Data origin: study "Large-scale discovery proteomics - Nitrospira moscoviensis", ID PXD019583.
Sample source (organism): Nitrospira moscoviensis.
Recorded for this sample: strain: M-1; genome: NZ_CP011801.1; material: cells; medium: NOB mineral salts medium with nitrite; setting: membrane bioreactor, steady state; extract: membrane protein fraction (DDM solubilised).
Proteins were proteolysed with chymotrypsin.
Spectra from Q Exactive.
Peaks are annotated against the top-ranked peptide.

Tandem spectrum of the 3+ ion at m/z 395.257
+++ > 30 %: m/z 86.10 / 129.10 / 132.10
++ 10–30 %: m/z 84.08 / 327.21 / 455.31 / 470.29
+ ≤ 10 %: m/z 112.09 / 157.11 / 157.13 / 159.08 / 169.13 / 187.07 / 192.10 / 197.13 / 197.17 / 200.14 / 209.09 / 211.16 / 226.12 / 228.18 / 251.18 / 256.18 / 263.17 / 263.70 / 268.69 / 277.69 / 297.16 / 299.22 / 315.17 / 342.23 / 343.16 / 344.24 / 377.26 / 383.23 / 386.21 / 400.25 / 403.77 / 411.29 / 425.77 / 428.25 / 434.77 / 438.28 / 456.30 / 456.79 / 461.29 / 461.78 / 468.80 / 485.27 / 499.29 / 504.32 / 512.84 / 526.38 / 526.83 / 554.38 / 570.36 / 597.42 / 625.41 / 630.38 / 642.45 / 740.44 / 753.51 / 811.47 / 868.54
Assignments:
132.10  y_1
630.38  y_6
256.18  b_2
327.21  b_3
455.31  b_4
554.38  b_5
277.69  b_5(2+)
625.41  b_6
753.51  b_7
377.26  b_7(2+)
868.54  b_8
434.77  b_8(2+)
470.29  b_9(2+)
526.83  b_10(2+)
438.28  b_4-NH3
268.69  b_5-H2O(2+)
425.77  b_8-H2O(2+)
461.29  b_9-H2O(2+)
461.78  b_9-NH3(2+)
228.18  a_2
299.22  a_3
597.42  a_6
159.08  int(DA-CO)
187.07  int(DA)
200.14  int(AK)
315.17  int(AKD)
386.21  int(AKDA)
428.25  int(KDAI)
84.08  immonium K-NH3
86.10  immonium L/I
112.09  immonium R-NH3
Best match: RVAKVAKDAIL 99%
Modifications: none | Calculated mass: 1182.7448 Da | Bonds covered: 9 of 10 | Protein: Viral histone-like protein (hupB, A0A0K2GIF8) | Location: 82-92 | Taxon: Nitrospira moscoviensis | Observed mass: 1182.749 Da | Stretches of unproven order: R1-V2